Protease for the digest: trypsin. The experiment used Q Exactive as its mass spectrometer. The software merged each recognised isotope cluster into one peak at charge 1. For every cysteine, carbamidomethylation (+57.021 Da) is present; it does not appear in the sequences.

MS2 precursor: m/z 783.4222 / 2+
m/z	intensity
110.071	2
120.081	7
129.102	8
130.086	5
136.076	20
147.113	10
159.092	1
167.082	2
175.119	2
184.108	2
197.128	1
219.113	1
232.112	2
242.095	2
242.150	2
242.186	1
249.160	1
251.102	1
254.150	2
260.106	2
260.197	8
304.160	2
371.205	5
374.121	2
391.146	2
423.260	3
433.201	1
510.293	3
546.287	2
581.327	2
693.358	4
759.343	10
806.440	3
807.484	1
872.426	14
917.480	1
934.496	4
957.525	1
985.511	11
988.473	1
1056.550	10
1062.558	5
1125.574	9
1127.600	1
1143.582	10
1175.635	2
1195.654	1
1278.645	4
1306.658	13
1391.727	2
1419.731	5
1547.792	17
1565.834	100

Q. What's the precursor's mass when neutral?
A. M = (m/z − 1.00728) × 2 = 1564.830 Da.

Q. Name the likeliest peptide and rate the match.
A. RVDCLDILASYLK [almost certain]

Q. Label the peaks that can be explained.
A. 129.102 y1-H2O, 130.086 y1-NH3, 136.076 imm(Y), 147.113 y1, 242.186 y2-H2O, 251.102 internal SY, 260.197 y2, 371.205 b3, 423.260 y3, 510.293 y4, 581.327 y5, 759.343 b6, 807.484 y7, 872.426 b7, 957.525 a8, 985.511 b8, 1056.550 b9, 1125.574 b10-H2O, 1143.582 b10, 1195.654 y10, 1278.645 a11, 1306.658 b11, 1391.727 y12-H2O, 1419.731 b12, 1565.834 parent

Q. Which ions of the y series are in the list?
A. y1, y2, y3, y4, y5, y7 and y10.